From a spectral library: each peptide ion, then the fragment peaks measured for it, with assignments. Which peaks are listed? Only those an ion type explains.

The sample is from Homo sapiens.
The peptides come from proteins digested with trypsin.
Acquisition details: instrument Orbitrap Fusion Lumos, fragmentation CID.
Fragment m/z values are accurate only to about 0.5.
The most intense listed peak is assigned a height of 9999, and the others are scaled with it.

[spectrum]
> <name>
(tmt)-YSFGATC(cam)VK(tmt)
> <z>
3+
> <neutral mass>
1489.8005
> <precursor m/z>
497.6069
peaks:
318.18 <1188> = y3^2+
368.68 <978> = y4^2+
376.27 <4536> = y1
377.16 <339> = y1 M+1
419.70 <1319> = b6-H2O^2+
428.64 <1859> = b6^2+
475.36 <2573> = y2
476.17 <179> = y2 M+1
491.64 <9999> = parent-H2O^3+
508.82 <743> = b7^2+
549.37 <429> = b8-H2O^2+
558.34 <3232> = b8^2+
635.40 <1001> = y3
684.34 <292> = b4
755.43 <1102> = b5
756.46 <144> = b5 M+1
856.46 <695> = b6
1016.47 <274> = b7
Reliability: firm

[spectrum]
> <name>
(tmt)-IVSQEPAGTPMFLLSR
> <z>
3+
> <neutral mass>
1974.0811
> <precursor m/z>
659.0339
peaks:
375.33 <390> = y3
393.70 <875> = b5^2+
432.27 <1025> = y7^2+
442.33 <1708> = b2
506.30 <1351> = b8^2+
529.36 <322> = b3
556.87 <4777> = b9^2+
595.36 <7104> = y11^2+
635.42 <1061> = y5
766.41 <438> = y6
786.47 <9999> = b5
787.53 <1256> = b5 M+1
857.64 <875> = b14^2+
863.50 <6161> = y7
864.63 <279> = y7 M+1
954.53 <336> = b7
964.60 <525> = y8
1021.56 <1456> = y9
Reliability: firm

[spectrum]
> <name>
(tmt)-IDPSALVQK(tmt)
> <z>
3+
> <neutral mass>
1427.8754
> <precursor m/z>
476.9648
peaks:
252.69 <683> = y2^2+
302.27 <972> = y3^2+
358.82 <294> = y4^2+
376.29 <1983> = y1
377.16 <339> = y1 M+1
413.85 <3205> = b6^2+
463.36 <9999> = b7^2+
487.32 <258> = y2-NH3
504.37 <5473> = y2
505.39 <660> = y2 M+1
603.43 <609> = y3
713.45 <937> = b5
714.40 <160> = b5 M+1
826.48 <1935> = b6
827.51 <369> = b6 M+1
925.51 <329> = b7
Reliability: firm